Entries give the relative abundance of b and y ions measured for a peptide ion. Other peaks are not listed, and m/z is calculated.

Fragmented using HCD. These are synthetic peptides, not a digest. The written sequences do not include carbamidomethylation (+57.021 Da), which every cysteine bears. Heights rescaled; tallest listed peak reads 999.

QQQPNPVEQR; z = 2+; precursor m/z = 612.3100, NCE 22
(175.119) 53 <y1+>
(257.124) 322 <b2+>
(303.178) 174 <y2+>
(314.674) 3 <y5++>
(371.696) 5 <y6++>
(385.183) 285 <b3+>
(420.222) 411 <y7++>
(432.220) 223 <y3+>
(482.236) 5 <b4+>
(484.251) 166 <y8++>
(531.289) 25 <y4+>
(548.281) 28 <y9++>
(596.279) 27 <b5+>
(628.341) 501 <y5+>
(693.331) 2 <b6+>
(742.384) 52 <y6+>
(792.400) 14 <b7+>
(839.437) 999 <y7+>
(921.442) 19 <b8+>
(967.496) 192 <y8+>
(1049.501) 7 <b9+>
(1095.554) 2 <y9+>

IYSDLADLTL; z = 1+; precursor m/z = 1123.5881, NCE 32
(233.150) 104 <y2+>
(277.155) 421 <b2+>
(364.187) 137 <b3+>
(479.214) 999 <b4+>
(592.298) 250 <b5+>
(663.335) 222 <b6+>
(778.362) 717 <b7+>
(891.446) 91 <b8+>
(992.494) 44 <b9+>

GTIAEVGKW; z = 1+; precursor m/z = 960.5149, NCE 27
(272.160) 172 <b3+>
(333.192) 449 <y2+>
(343.198) 364 <b4+>
(390.214) 907 <y3+>
(472.240) 999 <b5+>
(489.282) 769 <y4+>
(571.309) 491 <b6+>
(618.325) 270 <y5+>
(628.330) 230 <b7+>
(689.362) 335 <y6+>
(756.425) 280 <b8+>
(802.446) 96 <y7+>

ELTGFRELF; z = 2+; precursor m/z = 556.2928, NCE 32
(166.086) 331 <y1+>
(243.134) 139 <b2+>
(279.170) 33 <y2+>
(344.182) 18 <b3+>
(352.690) 11 <b6++>
(384.706) 7 <y6++>
(408.213) 13 <y3+>
(435.229) 28 <y7++>
(564.314) 174 <y4+>
(704.373) 117 <b6+>
(711.382) 183 <y5+>
(768.404) 593 <y6+>
(833.415) 53 <b7+>
(869.452) 999 <y7+>
(946.499) 56 <b8+>
(982.536) 29 <y8+>

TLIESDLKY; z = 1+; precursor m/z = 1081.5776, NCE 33
(215.139) 999 <b2+>
(310.176) 443 <y2+>
(328.223) 536 <b3+>
(423.260) 250 <y3+>
(457.266) 405 <b4+>
(538.287) 104 <y4+>
(544.298) 86 <b5+>
(625.319) 272 <y5+>
(659.325) 664 <b6+>
(754.362) 238 <y6+>
(772.409) 159 <b7+>
(867.446) 114 <y7+>
(900.504) 47 <b8+>

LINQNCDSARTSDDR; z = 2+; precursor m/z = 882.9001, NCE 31
(175.119) 409 <y1+>
(227.175) 56 <b2+>
(290.146) 999 <y2+>
(341.218) 27 <b3+>
(405.173) 20 <y3+>
(454.215) 108 <y8++>
(469.277) 14 <b4+>
(492.205) 32 <y4+>
(511.729) 8 <y9++>
(583.320) 22 <b5+>
(591.744) 20 <y10++>
(593.253) 71 <y5+>
(648.765) 35 <y11++>
(712.795) 26 <y12++>
(769.816) 93 <y13++>
(826.358) 21 <y14++>
(858.377) 80 <b7+>
(907.423) 158 <y8+>
(1172.548) 29 <b10+>
(1360.627) 9 <b12+>
(1475.654) 571 <b13+>
(1590.681) 202 <b14+>

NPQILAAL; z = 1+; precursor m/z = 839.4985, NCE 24
(203.139) 3 <y2+>
(212.103) 22 <b2+>
(274.176) 6 <y3+>
(340.162) 253 <b3+>
(387.260) 15 <y4+>
(453.246) 683 <b4+>
(500.344) 27 <y5+>
(566.330) 681 <b5+>
(628.403) 59 <y6+>
(637.367) 999 <b6+>
(708.404) 966 <b7+>
(725.456) 103 <y7+>

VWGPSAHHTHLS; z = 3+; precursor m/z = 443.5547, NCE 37
(110.071) 999 <imm(H)>
(219.134) 77 <y2+>
(286.155) 60 <b2+>
(356.193) 89 <y3+>
(457.241) 56 <y4+>
(493.744) 20 <y9++>
(594.299) 81 <y5+>
(615.294) 49 <y11++>
(731.358) 57 <y6+>
(802.395) 19 <y7+>
(889.427) 50 <y8+>
(986.480) 20 <y9+>

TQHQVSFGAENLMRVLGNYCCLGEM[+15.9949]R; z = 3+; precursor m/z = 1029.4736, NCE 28
(175.119) 139 <y1+>
(230.114) 293 <b2+>
(322.154) 147 <y2+>
(367.172) 999 <b3+>
(495.231) 831 <b4+>
(508.218) 73 <y4+>
(594.299) 642 <b5+>
(681.331) 129 <b6+>
(828.400) 131 <b7+>
(849.923) 119 <b15++>
(885.421) 68 <b8+>
(906.465) 83 <b16++>
(1130.010) 228 <y19++>
(1203.545) 215 <y20++>
(1247.061) 578 <y21++>
(1296.595) 465 <y22++>
(1360.624) 374 <y23++>

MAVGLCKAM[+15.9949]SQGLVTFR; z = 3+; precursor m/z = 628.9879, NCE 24
(175.119) 17 <y1+>
(203.085) 328 <b2+>
(302.153) 122 <b3+>
(322.187) 9 <y2+>
(359.175) 36 <b4+>
(410.737) 14 <y7++>
(423.235) 64 <y3+>
(454.253) 14 <y8++>
(472.259) 28 <b5+>
(489.732) 25 <b9++>
(522.303) 99 <y4+>
(527.771) 10 <y9++>
(533.248) 15 <b10++>
(597.277) 31 <b11++>
(625.788) 27 <b12++>
(627.337) 60 <y11++>
(632.289) 10 <b6+>
(635.388) 27 <y5+>
(682.330) 20 <b13++>
(692.409) 193 <y6+>
(707.352) 311 <y12++>
(731.864) 14 <b14++>
(763.895) 158 <y13++>
(792.405) 999 <y14++>
(820.468) 25 <y7+>
(831.422) 12 <b8+>
(841.939) 526 <y15++>
(877.458) 200 <y16++>
(907.500) 56 <y8+>
(978.457) 14 <b9+>
(1054.535) 17 <y9+>
(1125.572) 22 <y10+>

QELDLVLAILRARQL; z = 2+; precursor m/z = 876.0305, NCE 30
(258.108) 89 <b2+>
(371.193) 81 <b3+>
(486.219) 40 <b4+>
(487.299) 45 <y4+>
(576.882) 47 <y10++>
(633.424) 999 <y11++>
(698.372) 73 <b6+>
(746.454) 120 <b13++>
(747.480) 290 <y13++>
(810.483) 226 <b14++>